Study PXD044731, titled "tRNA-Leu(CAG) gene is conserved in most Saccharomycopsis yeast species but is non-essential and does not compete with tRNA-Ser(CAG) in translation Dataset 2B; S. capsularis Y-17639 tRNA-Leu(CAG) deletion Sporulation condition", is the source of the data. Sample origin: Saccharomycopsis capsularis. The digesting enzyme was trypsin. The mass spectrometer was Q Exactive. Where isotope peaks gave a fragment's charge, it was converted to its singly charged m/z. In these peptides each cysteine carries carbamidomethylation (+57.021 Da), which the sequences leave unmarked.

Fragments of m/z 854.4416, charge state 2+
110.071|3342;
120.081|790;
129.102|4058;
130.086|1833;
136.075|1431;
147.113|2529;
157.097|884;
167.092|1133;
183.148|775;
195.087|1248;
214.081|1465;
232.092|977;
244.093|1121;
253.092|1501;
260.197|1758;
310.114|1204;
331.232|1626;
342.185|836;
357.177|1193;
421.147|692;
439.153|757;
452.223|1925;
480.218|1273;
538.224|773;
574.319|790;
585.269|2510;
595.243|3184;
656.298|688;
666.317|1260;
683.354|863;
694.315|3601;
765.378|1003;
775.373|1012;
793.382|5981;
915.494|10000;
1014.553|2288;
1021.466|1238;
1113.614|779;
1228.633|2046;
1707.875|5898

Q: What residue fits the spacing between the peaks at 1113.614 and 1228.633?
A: Observed difference: 115.019. Matching residue: aspartate (D). Residue mass: 115.027.

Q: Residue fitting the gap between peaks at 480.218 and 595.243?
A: Gap of 115.025 observed, consistent with residue mass 115.027 for aspartate (D).

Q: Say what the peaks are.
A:
H immonium	110.071
a(2)	129.102
b(2)	157.097
int(GH-CO)	167.092
int(GH)	195.087
int(HD)	253.092
int(GHD)	310.114
int(PML)	342.185
int(EGHD)	439.153
a(5)	452.223
b(5)	480.218
y(5)	574.319
b(6)	595.243
a(7)	666.317
y(12)²⁺	683.354
b(7)	694.315
b(8)-H2O	775.373
b(8)	793.382
y(8)	915.494
y(9)	1014.553
b(10)	1021.466
y(10)	1113.614
y(11)	1228.633
parent	1707.875

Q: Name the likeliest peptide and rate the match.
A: GVEGHDVVPMLQKALD
Match probability: 99%

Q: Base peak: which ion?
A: At m/z 915.494: y(8), corresponding to the last 8 residues (PMLQKALD), charge 1+.

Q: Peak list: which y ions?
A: y5, y8, y9, y10, y11 and y12.

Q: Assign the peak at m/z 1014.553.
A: Peak at m/z 1014.553, assigned y(9): the last 9 residues (VPMLQKALD), charge 1+.